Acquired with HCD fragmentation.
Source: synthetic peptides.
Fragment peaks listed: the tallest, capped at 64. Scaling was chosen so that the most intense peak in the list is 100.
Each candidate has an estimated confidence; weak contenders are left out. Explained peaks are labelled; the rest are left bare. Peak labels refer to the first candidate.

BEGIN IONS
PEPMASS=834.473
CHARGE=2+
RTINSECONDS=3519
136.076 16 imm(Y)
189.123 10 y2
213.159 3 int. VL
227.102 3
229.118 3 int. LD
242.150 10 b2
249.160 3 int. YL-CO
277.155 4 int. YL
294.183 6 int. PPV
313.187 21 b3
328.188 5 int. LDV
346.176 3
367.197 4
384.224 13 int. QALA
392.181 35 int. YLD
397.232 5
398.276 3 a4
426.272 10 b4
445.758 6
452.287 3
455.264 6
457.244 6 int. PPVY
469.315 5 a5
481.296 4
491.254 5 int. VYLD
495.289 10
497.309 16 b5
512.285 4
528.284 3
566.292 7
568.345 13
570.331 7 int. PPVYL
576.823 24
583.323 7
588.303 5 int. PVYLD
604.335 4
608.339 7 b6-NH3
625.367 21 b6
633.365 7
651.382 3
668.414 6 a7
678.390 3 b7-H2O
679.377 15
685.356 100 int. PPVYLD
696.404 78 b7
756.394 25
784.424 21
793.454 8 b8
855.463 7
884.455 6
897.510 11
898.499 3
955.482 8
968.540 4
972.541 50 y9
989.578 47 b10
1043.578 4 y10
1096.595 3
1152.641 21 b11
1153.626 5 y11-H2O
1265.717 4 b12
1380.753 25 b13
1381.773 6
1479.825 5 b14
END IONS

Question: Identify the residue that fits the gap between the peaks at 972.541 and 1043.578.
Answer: The peaks are 71.037 apart, matching alanine (A) with residue mass 71.037.

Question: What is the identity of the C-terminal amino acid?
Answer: Glycine [G].

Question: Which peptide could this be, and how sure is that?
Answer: LQALAQAPPVYLDVLG
How sure: 99%
Alternative assignments: none found